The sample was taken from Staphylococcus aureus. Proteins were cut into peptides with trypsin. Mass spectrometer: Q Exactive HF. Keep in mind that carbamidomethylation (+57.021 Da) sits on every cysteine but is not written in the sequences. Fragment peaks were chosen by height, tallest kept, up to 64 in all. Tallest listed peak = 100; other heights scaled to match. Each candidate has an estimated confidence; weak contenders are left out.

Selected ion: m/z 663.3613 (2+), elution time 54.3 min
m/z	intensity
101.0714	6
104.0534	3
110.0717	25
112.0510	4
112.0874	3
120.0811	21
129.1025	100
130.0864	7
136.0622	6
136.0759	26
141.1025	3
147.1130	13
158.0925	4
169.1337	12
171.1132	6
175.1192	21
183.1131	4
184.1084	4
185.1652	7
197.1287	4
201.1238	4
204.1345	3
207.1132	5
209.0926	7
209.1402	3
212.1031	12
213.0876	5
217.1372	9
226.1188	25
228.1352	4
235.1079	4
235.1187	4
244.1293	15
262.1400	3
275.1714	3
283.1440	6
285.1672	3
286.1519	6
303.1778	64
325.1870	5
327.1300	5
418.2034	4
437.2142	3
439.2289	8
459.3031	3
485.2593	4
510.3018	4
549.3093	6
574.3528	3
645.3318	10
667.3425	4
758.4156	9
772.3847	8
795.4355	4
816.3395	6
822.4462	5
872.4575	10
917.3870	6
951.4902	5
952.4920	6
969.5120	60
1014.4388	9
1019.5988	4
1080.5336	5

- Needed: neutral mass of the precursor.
  Evaluating 2 × (m/z − 1.00728) gives 1324.708 Da.

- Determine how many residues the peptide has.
  Number of residues: 11.

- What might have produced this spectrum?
  LDKPNLNIDQR
Chance of being right: 99%

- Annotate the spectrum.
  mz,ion
303.1778,y2
969.5120,y8
175.1192,y1
872.4575,y7
645.3318,y5
758.4156,y6
439.2289,internal-PNLN
549.3093,y9^2+
286.1519,y2-NH3
952.4920,y8-NH3
101.0714,imm. Q
325.1870,internal-PNL
201.1238,a2
418.2034,y3
485.2593,y8^2+
667.3425,internal-PNLNID
158.0925,y1-NH3
795.4355,b7
112.0874,imm. R-NH3
285.1672,y2-H2O

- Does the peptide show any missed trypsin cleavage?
  None present.

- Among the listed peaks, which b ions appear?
  b7.

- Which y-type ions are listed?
  y1, y2, y3, y5, y6, y7, y8 and y9.